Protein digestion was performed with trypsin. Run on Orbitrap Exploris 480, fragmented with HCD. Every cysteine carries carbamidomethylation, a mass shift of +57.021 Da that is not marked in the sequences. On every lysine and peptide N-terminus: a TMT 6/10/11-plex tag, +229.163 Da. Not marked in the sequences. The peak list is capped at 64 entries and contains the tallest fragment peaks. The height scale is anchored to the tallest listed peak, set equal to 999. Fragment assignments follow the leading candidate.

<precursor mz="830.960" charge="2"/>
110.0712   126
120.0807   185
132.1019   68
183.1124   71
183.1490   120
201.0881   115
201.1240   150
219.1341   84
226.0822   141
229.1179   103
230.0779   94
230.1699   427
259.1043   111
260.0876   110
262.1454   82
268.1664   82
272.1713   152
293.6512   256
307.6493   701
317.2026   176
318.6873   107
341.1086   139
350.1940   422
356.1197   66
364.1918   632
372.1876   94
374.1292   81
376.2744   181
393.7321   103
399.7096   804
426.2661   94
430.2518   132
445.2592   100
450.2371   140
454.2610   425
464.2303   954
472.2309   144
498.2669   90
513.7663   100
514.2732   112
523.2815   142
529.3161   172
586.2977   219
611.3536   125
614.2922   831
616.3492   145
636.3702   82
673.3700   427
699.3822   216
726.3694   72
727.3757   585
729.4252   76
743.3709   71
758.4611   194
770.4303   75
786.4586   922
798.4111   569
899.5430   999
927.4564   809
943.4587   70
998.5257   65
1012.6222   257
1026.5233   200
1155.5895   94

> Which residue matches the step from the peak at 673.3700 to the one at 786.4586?
For a gap of 113.0886, the match is leucine or isoleucine (L/I), with residue mass 113.0841.

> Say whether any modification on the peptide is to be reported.
No.

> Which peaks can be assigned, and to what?
132.1019,y(1) +L
219.1341,y(2) +S
430.2518,b(2) +EA
529.3161,b(3) +V
616.3492,b(4) +S
673.3700,b(5) +G
786.4586,b(6) +L
899.5430,b(7) +L
1012.6222,b(8) +I
201.1240,y(2)-18
372.1876,y(5)-18
758.4611,a(6)
259.1043,internal GGGS
230.1699,cleaved tag

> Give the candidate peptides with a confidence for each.
EAVSGLLIMGAGGGSL, confident

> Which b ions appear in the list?
b2, b3, b4, b5, b6, b7 and b8.

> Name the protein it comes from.
Amyloid beta precursor like protein 1 (APLP1, P51693), residues 580 to 595.